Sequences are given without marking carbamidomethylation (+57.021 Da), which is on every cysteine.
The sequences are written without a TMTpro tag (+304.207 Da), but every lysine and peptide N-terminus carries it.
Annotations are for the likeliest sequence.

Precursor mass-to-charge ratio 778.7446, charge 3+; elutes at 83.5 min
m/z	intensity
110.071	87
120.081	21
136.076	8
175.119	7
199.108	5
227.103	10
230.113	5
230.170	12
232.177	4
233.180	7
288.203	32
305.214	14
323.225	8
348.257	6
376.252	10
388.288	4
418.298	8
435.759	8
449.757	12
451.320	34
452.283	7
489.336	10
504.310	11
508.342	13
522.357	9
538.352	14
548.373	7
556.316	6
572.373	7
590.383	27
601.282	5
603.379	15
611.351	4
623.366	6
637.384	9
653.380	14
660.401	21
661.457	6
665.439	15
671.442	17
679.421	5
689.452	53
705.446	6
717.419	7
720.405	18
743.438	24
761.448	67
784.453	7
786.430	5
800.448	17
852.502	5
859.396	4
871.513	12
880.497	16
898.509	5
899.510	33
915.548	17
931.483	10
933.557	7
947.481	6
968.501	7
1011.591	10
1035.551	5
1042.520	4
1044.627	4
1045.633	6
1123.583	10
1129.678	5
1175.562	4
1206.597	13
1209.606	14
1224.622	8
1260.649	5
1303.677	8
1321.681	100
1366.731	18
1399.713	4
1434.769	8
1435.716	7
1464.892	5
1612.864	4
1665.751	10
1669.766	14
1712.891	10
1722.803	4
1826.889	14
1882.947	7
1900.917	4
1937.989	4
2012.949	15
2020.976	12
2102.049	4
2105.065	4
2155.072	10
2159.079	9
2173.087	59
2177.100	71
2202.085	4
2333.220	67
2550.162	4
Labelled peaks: none made
Best match: not identified
Observed mass: 2333.212 Da

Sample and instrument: Source organism: Rattus norvegicus. Conditions of this sample: material: hippocampus; time: aged (70 weeks old at start); tmt mix: ethanol gavage and water gavage rats; fraction: 6. The enzyme used for digestion was trypsin. The experiment used Q Exactive HF as its mass spectrometer.